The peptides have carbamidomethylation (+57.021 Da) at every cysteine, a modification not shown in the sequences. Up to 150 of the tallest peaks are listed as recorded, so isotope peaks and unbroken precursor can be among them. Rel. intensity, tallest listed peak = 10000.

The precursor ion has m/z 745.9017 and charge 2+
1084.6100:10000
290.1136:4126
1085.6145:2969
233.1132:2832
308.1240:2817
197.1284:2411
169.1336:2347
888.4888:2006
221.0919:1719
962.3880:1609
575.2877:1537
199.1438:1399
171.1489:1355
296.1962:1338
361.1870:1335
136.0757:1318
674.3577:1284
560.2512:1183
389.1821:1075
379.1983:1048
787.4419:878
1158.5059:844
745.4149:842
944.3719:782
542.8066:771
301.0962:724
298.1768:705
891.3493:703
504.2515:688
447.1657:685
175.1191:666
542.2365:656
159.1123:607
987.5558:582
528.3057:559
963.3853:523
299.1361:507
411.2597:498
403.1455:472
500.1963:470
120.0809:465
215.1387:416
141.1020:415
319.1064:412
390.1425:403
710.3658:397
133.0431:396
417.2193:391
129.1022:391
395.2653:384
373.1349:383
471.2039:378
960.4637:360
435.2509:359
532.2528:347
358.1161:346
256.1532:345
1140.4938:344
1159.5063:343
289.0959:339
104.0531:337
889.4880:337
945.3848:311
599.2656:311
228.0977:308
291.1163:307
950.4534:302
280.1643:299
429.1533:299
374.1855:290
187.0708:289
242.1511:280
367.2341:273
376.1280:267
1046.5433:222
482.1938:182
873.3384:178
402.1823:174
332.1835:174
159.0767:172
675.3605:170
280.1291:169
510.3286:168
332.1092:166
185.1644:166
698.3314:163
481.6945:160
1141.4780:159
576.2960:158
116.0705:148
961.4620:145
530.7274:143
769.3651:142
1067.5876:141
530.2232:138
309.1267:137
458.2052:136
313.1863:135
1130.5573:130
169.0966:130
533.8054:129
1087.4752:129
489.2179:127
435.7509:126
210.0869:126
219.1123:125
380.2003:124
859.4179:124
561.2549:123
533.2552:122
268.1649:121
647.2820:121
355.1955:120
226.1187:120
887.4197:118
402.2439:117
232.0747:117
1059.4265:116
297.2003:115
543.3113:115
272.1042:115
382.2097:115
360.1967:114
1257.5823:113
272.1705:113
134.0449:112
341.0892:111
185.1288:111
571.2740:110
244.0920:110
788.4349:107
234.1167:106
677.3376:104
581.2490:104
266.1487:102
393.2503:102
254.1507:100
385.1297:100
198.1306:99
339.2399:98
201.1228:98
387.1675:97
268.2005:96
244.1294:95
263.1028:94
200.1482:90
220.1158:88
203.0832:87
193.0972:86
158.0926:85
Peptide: YGSVPVTLVASGGGAR
Match probability: 99%
Mods: none | Molecular formula: C65H107N19O21 | Theoretical neutral mass: 1489.7889 Da | Source protein: Delta-60 repeat domain-containing protein (MXAN_6213, Q1CZ29) | Protein positions: 159-174 | Taxon: Myxococcus xanthus | Residues the ladder does not order: Y1-G2, P5-V6, G13-A15
Fragment ions:
* 1084.6100 = y12
* 290.1136 = b3-H2O
* 1085.6145 = y12 isotope
* 308.1240 = b3
* 197.1284 = VP internal
* 169.1336 = VP-CO internal
* 888.4888 = y10
* 221.0919 = b2
* 575.2877 = y7
* 296.1962 = VPV internal
* 136.0757 = Y immonium
* 674.3577 = y8
* 389.1821 = b4-H2O
* 787.4419 = y9
* 542.8066 = y12++
* 298.1768 = PVT internal
* 175.1191 = y1
* 987.5558 = b10
* 411.2597 = PVTL internal
* 215.1387 = TL internal
* 417.2193 = y5
* 889.4880 = y10 isotope
* 291.1163 = b3-H2O isotope
* 280.1643 = PVT-H2O internal
* 159.0767 = AS internal
* 675.3605 = y8 isotope
* 280.1291 = a3
* 510.3286 = PVTLV internal
* 576.2960 = y7 isotope
* 1067.5876 = y12-NH3
* 309.1267 = b3 isotope
* 533.8054 = y12-H2O++
* 226.1187 = GSV-H2O internal
* 297.2003 = VPV internal isotope
* 543.3113 = y12++ isotope
* 360.1967 = y4
* 198.1306 = VP internal isotope
* 201.1228 = VT internal
* 244.1294 = GSV internal
* 203.0832 = b2-H2O
* 193.0972 = a2
* 158.0926 = y1-NH3

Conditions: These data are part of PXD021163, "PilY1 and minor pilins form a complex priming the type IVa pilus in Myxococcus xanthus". Sampled organism(s): Myxococcus xanthus DK 1622. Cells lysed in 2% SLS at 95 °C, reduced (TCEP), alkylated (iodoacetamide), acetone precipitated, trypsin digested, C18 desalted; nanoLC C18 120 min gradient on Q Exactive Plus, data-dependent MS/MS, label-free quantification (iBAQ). Recorded for this sample: strain: DK1622 derivative. Proteolysis: trypsin.